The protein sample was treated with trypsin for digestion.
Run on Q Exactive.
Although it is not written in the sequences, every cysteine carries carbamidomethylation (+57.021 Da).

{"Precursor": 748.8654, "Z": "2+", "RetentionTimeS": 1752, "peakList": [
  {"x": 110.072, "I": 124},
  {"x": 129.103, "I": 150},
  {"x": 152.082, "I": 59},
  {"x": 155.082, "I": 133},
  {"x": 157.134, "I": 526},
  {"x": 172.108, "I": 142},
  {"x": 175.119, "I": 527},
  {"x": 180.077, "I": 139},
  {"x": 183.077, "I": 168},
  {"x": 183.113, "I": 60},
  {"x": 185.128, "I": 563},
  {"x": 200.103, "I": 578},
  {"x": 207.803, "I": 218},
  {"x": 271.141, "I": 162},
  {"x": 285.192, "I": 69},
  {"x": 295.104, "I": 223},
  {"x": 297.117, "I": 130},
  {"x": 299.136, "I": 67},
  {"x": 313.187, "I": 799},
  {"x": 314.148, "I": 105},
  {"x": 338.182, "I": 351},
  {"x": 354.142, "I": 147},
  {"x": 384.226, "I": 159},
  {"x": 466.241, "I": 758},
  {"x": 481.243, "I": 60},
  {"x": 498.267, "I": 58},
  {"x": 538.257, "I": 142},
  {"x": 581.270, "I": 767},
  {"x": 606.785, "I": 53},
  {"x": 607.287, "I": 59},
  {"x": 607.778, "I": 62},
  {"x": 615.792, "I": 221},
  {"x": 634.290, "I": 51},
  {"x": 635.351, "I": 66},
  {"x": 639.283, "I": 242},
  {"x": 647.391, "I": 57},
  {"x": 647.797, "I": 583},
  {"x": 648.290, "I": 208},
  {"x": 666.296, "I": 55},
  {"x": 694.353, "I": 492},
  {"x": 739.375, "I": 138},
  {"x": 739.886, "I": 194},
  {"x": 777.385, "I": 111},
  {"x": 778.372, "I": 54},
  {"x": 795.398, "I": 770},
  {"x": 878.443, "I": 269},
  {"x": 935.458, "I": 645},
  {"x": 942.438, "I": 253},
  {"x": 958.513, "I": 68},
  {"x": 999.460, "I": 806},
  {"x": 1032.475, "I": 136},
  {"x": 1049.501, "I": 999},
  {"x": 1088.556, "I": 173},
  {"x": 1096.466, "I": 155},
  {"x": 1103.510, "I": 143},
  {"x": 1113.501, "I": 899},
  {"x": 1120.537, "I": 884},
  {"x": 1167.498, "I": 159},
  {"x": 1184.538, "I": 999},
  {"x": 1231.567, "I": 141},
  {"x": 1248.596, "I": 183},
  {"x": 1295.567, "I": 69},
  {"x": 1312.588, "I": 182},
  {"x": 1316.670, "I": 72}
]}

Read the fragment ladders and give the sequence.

Charge 2+ and m/z 748.8654 put the neutral mass of the precursor at 1495.716 Da.

The y-ion series, read from the C-terminus, with a start of 19.018 (water plus a proton):
y1 175.119: +156.101 = R
y2 338.182: +163.063 = Y
y3 466.241: +128.059 = Q
y4 581.270: +115.029 = D
y5 694.353: +113.083 = L/I
y6 795.398: +101.045 = T
y7 942.438: +147.040 = M(+15.99)
y8 999.460: +57.022 = G
y9 1113.501: +114.041 = N
y10 1184.538: +71.037 = A
y11 1312.588: +128.050 = Q
Subtract the last y ion from the whole peptide (MH+): 184.14 = a mass that would fit A + L/I

From a start of one proton (1.007), the b ions read from the N-terminal end:
b2 185.128: +184.121 = a mass that would fit A + L/I
b3 313.187: +128.059 = Q
b4 384.226: +71.039 = A
b5 498.267: +114.041 = N

These steps get as far as [184.121 Da]QANGM[Oxidation]TLDQYR, leaving the gaps open. L = Leu or Ile.

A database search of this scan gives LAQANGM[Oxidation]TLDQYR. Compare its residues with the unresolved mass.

LA weighs 184.121, for the gap of 184.121.
Peptide mass: 1495.709 Da (calculated).

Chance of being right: 0.99
Explained peaks: 157.134 (a2), 172.108 (internal-AQ-CO), 175.119 (y1), 185.128 (b2), 200.103 (internal-AQ), 271.141 (internal-AQA), 285.192 (a3), 313.187 (b3), 314.148 (internal-QAN), 338.182 (y2), 384.226 (b4), 466.241 (y3), 481.243 (b5-NH3), 498.267 (b5), 538.257 (b6-NH3), 581.270 (y4), 647.797 (y11-H2O(2+)), 648.290 (y11-NH3(2+)), 694.353 (y5), 739.375 (b8-CH4SO), 777.385 (y6-H2O), 778.372 (y6-NH3), 795.398 (y6), 878.443 (y7-CH4SO), 935.458 (y8-CH4SO), 942.438 (y7), 999.460 (y8), 1049.501 (y9-CH4SO), 1096.466 (y9-NH3), 1113.501 (y9), 1120.537 (y10-CH4SO), 1167.498 (y10-NH3), 1184.538 (y10), 1248.596 (y11-CH4SO), 1295.567 (y11-NH3), 1312.588 (y11)